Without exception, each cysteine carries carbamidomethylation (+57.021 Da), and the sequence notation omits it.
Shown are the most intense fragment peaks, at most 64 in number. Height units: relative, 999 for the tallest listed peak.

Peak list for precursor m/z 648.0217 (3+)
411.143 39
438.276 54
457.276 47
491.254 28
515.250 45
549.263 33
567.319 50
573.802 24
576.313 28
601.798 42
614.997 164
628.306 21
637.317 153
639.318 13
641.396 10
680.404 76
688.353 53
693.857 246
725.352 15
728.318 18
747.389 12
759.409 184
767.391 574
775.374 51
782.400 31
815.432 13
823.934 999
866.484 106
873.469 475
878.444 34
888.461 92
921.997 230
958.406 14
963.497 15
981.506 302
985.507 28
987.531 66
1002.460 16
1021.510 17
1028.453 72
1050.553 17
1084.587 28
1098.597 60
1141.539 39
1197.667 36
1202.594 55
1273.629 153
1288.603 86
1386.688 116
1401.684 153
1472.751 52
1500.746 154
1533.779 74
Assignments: 759.409 y6; 1202.594 y10; 601.798 y10++; 1273.629 y11 +A; 637.317 y11++; 693.857 y12++ +I; 1533.779 y13 +F; 767.391 y13++; 823.934 y14++ +L; 873.469 y15++ +V; 921.997 y16++ +P; 614.997 y16+++; 628.306 y11-H2O++
Suggested sequence: VPVLFIAGDRDPLCE[Methyl]VK, favoured

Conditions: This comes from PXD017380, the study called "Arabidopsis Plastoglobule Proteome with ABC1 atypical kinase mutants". Origin (species): Arabidopsis thaliana. Experimental condition: strain: Col-0; time: 2.5 weeks growth; medium: soil, 16 hour photoperiod. Proteolytic enzyme: trypsin. MS/MS acquired on Q Exactive.